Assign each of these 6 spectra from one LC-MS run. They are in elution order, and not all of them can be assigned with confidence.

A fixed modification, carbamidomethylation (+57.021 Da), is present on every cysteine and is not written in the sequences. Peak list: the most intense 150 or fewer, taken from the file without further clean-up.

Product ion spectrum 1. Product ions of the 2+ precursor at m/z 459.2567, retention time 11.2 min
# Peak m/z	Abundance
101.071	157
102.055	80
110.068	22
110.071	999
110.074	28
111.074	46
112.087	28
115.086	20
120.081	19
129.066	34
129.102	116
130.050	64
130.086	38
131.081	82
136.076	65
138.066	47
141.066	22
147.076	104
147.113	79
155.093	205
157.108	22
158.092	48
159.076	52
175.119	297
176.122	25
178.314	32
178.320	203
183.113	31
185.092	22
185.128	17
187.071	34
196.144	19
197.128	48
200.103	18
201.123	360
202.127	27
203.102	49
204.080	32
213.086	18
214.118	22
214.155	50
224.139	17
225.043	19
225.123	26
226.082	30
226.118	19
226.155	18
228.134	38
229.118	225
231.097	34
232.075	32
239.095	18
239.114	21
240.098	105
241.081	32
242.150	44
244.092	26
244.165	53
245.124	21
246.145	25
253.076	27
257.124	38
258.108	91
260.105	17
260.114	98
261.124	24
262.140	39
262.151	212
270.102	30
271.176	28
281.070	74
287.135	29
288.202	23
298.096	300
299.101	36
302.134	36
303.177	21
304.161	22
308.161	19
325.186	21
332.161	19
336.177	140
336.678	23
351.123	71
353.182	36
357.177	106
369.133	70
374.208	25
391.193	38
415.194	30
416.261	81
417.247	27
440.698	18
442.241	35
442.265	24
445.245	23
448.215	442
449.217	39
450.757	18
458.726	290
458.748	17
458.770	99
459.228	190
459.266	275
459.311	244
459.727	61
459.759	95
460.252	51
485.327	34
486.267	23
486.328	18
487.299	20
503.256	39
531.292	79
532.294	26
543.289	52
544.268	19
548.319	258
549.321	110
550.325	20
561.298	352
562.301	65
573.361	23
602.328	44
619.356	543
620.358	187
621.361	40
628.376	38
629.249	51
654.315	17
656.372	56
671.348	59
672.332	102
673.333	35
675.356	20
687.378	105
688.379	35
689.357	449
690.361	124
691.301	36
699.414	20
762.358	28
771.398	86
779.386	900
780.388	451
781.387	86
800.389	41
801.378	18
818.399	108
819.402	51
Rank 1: no peptide assigned
A peptide near this m/z would explain some peaks: HCAPYLR (2+), giving y1 175.119, y2 288.202, b2 298.096, b3 369.133, y4 548.319, y5 619.356, b5 629.249, y6 779.386

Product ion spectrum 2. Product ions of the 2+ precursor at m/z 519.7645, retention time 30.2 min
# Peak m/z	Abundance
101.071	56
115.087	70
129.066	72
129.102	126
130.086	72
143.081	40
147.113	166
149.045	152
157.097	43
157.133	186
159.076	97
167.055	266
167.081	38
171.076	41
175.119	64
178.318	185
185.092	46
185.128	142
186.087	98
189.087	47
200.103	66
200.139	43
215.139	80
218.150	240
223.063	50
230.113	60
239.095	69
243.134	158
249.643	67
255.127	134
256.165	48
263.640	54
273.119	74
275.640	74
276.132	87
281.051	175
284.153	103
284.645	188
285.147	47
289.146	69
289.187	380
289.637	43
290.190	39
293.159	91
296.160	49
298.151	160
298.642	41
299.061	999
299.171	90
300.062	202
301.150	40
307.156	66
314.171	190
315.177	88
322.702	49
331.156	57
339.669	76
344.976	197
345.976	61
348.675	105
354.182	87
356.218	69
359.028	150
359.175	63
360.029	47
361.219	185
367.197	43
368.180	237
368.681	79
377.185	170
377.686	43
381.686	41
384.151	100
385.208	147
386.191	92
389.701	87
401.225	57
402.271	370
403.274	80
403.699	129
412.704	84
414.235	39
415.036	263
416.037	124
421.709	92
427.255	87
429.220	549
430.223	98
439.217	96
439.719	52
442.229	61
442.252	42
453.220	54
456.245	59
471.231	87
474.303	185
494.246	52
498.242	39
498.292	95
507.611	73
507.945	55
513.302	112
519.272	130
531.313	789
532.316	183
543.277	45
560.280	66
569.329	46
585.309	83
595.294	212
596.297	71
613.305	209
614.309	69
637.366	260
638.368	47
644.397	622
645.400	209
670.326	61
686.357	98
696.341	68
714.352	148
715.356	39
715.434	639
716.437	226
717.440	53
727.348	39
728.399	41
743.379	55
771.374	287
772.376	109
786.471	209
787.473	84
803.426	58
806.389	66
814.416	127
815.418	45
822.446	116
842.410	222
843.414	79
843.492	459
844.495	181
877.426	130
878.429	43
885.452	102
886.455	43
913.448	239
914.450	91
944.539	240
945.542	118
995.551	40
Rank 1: ESGQYLSVR (prob. 85%)
Mods: none
Calculated monoisotopic mass: 1037.5142 Da
Cleavages seen: 5 of 8
Ion assignments:
imm. Q	101.071
y1	175.119
a2	189.087
y3	361.219
b4-H2O	384.151
y4	474.303
y5	637.366
y5 13C	638.368
y7	822.446
Probably co-isolated: TGRNPSTGAAIEIAAK (3+), giving y1 147.113, b2 159.076, y2 218.150, y3 289.187, b3 315.177, y4 402.271, b4 429.220, y5 531.313, b6 613.305, y6 644.397, b7 714.352, y7 715.434, b8 771.374, y8 786.471, b9 842.410, y9 843.492, b10 913.448, y10 944.539

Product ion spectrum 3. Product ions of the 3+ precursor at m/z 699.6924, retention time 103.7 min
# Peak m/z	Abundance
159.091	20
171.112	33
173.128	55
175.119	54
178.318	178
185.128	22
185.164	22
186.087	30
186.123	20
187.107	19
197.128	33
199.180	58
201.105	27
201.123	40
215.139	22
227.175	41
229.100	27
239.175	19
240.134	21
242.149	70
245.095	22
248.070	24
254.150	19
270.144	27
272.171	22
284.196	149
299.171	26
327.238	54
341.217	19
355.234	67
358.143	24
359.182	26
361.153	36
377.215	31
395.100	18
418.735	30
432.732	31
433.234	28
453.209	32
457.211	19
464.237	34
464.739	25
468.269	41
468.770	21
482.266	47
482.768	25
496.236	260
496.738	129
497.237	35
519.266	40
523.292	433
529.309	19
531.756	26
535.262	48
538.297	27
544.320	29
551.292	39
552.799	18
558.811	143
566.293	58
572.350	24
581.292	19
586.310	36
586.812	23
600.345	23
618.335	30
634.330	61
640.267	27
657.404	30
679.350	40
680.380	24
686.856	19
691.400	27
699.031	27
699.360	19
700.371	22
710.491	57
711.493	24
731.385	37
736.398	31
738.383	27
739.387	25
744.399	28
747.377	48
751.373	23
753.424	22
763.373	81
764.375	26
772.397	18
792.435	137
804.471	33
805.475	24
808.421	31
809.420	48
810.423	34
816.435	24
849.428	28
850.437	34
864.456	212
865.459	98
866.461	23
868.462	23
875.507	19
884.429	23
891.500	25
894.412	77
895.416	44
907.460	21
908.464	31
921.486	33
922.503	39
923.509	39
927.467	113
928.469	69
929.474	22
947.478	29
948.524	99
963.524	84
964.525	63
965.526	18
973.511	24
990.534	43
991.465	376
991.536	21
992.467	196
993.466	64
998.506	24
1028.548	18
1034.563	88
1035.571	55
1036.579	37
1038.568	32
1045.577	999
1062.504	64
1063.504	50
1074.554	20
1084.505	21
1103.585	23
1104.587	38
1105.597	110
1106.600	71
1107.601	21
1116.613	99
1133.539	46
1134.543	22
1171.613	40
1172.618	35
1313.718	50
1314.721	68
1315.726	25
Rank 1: unassigned
A peptide near this m/z would explain some peaks: LGIAPGVLQTFQR (2+), giving b2 171.112, y1 175.119, b3 284.196, b4 355.234, y4 551.292, y5 679.350, y6 792.435, y7 891.500, y8 948.524, y9 1045.577, y10 1116.613

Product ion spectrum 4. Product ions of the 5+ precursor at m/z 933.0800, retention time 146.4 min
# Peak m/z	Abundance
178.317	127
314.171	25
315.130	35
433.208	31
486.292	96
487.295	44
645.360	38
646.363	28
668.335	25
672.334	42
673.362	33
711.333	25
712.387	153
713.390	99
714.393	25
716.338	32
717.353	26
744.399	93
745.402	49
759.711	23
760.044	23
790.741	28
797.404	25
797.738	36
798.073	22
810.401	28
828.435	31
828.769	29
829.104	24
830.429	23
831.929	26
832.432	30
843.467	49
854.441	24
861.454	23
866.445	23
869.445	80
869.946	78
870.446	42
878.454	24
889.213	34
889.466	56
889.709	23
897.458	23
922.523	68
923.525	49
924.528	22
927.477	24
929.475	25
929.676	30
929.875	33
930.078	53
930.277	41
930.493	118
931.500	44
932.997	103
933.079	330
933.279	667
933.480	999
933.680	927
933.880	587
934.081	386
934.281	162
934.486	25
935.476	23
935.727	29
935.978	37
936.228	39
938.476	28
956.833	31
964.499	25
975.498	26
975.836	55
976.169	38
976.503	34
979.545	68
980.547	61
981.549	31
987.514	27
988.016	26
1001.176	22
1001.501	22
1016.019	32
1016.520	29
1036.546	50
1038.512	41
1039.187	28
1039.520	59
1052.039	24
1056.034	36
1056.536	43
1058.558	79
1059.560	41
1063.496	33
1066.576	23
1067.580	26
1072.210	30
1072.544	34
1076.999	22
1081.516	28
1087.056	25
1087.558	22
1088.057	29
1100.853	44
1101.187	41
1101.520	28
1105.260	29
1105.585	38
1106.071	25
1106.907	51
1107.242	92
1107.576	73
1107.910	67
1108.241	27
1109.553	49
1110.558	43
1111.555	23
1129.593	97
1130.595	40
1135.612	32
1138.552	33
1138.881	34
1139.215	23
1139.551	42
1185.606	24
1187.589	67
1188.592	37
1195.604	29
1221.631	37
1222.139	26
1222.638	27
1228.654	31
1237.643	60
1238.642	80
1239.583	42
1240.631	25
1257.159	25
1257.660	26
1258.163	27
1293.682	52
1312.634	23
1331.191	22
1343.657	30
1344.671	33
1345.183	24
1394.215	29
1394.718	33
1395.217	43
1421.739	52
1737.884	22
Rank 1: none found
A peptide near this m/z would explain some peaks: LGFDLVGYGCTTCIGNSGPLPEPIEK (3+), giving b4 433.208, y4 486.292, b6 645.360, y6 712.387, y8 922.523, y9 979.545, y10 1066.576, y12 1237.643

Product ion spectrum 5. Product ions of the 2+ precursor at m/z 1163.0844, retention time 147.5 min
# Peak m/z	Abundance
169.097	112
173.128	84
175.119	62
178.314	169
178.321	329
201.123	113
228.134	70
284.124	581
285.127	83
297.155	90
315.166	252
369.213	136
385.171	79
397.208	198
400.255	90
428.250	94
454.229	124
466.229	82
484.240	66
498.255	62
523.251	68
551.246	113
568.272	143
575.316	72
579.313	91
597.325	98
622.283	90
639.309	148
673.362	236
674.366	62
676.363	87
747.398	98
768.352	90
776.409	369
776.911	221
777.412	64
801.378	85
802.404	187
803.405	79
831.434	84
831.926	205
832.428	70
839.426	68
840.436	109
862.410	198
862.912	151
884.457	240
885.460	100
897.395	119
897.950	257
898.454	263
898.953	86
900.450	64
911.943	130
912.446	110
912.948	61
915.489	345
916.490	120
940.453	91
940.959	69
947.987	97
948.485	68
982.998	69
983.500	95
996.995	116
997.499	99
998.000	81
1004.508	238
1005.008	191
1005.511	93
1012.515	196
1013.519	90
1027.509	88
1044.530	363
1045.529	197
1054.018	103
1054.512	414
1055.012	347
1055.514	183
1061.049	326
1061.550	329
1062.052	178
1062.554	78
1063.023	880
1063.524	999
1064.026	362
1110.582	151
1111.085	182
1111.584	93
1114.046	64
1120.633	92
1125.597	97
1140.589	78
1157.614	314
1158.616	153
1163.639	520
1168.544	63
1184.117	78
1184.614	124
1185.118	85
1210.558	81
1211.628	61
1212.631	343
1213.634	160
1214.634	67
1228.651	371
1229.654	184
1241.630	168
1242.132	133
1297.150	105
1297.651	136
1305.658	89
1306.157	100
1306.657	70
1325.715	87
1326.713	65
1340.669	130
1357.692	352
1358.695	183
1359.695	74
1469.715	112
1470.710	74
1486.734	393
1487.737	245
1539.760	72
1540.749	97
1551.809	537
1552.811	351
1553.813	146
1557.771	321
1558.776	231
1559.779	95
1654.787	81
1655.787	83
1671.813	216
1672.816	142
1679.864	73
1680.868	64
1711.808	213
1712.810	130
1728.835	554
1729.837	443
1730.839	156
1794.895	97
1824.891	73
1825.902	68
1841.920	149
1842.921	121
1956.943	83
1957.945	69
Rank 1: VTPADLGNAEEALELERDVGLN (prob. 99%)
Mods: none
Calculated monoisotopic mass: 2324.1496 Da
Cleavages seen: 14 of 21
Ion assignments:
int(PA)	169.097
a2	173.128
b2	201.123
y2-H2O	228.134
int(PAD)	284.124
int(PAD) 13C	285.127
b4	369.213
int(TPAD)	385.171
int(PADL)	397.208
int(PADLG)	454.229
b5-H2O	466.229
b5	484.240
int(PADLGN)	568.272
b6-H2O	579.313
b6	597.325
y6	673.362
y6 13C	674.366
y7	802.404
y7 13C	803.405
b9	839.426
y8	915.489
y8 13C	916.490
y9-NH3	1027.509
y9	1044.530
y9 13C	1045.529
y20-H2O 2+	1054.018
y20-NH3 2+	1054.512
y20-NH3 2+ 13C	1055.012
y20-NH3 2+ 13C2	1055.514
y20 2+	1063.023
y20 2+ 13C	1063.524
y20 2+ 13C2	1064.026
y10-NH3	1140.589
y10	1157.614
y10 13C	1158.616
b12	1168.544
y11-NH3	1211.628
y11	1228.651
y11 13C	1229.654
y12-NH3	1340.669
y12	1357.692
y12 13C	1358.695
y12 13C2	1359.695
y13-NH3	1469.715
y13-NH3 13C	1470.710
y13	1486.734
y13 13C	1487.737
y14-H2O	1539.760
y14-NH3	1540.749
y14	1557.771
y14 13C	1558.776
y14 13C2	1559.779
y15-NH3	1654.787
y15-NH3 13C	1655.787
y15	1671.813
y15 13C	1672.816
y16-NH3	1711.808
y16-NH3 13C	1712.810
y16	1728.835
y16 13C	1729.837
y16 13C2	1730.839
y17-NH3	1824.891
y17-NH3 13C	1825.902
y17	1841.920
y17 13C	1842.921
y18	1956.943
y18 13C	1957.945

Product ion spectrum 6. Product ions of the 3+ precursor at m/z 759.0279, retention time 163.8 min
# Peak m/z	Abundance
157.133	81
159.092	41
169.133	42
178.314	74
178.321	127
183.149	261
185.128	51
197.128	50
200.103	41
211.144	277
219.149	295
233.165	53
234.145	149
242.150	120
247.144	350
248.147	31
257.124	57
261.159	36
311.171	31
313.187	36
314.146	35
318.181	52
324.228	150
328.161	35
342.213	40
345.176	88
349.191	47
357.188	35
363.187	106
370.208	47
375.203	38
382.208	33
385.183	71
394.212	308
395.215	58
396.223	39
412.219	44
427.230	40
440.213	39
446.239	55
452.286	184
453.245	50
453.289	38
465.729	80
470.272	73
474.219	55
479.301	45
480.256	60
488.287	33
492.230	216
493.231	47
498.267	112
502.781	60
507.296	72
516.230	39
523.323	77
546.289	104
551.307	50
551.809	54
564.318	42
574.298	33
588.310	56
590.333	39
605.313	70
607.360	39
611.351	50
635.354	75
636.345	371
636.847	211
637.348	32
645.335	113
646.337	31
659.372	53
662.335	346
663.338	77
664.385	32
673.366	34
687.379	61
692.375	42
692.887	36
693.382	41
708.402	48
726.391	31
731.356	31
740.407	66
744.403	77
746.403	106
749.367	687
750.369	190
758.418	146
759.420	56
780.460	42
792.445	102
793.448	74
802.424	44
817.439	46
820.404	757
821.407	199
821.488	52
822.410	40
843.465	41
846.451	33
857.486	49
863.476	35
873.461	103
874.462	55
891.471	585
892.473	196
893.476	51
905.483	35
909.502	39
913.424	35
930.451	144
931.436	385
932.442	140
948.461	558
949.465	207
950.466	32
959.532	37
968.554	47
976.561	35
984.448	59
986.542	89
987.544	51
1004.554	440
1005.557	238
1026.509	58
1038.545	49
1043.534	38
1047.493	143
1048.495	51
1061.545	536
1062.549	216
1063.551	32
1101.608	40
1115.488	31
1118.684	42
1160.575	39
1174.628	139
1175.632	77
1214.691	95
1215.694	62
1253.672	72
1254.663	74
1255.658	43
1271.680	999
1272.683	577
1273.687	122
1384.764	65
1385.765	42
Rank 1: ALFDVYQM[Oxidation]MLDDASLGNEVK (prob. 45%)
Ion assignments:
a2	157.133
b2	185.128
b5	546.289
y6	659.372
y7	746.403
y8	817.439
b8	984.448
y10	1047.493
y10 13C	1048.495
b9	1115.488
y11	1160.575

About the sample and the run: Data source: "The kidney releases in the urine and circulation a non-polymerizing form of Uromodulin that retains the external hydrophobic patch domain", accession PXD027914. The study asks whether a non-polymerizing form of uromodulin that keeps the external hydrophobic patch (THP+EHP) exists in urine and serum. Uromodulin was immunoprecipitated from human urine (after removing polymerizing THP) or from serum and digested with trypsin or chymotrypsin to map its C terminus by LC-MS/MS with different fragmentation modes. Peptides were produced with trypsin as the protease. Note that fragmentation was by HCD.